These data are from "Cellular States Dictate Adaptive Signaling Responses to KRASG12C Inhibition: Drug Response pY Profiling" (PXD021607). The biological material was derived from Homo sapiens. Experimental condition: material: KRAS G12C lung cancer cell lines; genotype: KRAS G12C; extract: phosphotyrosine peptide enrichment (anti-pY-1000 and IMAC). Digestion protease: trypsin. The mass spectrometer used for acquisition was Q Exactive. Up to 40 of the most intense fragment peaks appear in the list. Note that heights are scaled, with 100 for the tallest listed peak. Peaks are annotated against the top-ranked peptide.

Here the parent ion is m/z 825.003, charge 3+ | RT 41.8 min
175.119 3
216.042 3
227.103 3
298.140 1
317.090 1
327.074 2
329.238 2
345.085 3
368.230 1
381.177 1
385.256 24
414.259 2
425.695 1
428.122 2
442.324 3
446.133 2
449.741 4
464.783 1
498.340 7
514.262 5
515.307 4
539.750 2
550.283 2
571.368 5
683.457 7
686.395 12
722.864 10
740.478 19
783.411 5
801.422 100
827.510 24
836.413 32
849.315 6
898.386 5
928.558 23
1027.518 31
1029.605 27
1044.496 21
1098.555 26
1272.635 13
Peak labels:
b1 +(tmt)-V	329.238
b2 +I	442.324
b3 +E	571.368
b4 +D	686.395
b5 +D	801.422
b7 +PE	1027.518
b8 +A	1098.555
b5-H2O	783.411
int(PE)	227.103
int(PEA)	298.140
Y(ph) immonium	216.042
Leading candidate: (tmt)-VIEDDPEAVY(ph)T(ph)T(ph)T(ph)GGK(tmt)
Match probability: 75%
Neutral mass: 2471.987 Da